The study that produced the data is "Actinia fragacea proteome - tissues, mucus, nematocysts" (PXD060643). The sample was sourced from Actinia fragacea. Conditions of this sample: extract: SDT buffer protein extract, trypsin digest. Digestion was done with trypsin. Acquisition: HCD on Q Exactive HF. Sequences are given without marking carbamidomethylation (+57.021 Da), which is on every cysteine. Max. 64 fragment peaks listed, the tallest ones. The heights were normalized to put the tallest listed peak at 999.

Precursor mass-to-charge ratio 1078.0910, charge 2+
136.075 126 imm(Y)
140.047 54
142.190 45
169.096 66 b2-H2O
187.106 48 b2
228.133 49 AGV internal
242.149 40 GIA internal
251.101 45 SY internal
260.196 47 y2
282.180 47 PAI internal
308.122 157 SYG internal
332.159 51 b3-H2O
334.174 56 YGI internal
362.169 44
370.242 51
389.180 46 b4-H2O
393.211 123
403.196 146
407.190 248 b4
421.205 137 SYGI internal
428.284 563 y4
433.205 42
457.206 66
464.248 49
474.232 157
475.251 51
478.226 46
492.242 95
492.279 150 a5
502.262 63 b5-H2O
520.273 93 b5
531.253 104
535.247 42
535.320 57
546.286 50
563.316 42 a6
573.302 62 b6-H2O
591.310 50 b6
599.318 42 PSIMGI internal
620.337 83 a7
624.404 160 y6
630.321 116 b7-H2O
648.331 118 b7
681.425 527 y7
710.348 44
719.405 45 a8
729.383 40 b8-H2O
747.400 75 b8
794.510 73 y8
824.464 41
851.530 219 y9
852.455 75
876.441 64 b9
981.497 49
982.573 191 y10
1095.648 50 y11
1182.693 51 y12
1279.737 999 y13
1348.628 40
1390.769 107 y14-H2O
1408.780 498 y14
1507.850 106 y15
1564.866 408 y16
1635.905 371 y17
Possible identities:
- VSYGIAGVEPSIMGIGPVPAIK	very high
PTMs: none; Mass error: -3.9 ppm; Intensity explained: 82%; Cleavages seen: 16 of 21; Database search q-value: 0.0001; Source protein: 3-ketoacyl-CoA thiolase, mitochondrial-like (LOC116307168, A0A6P8J7X2); Protein positions: 280-301; Neutral mass: 2154.167 Da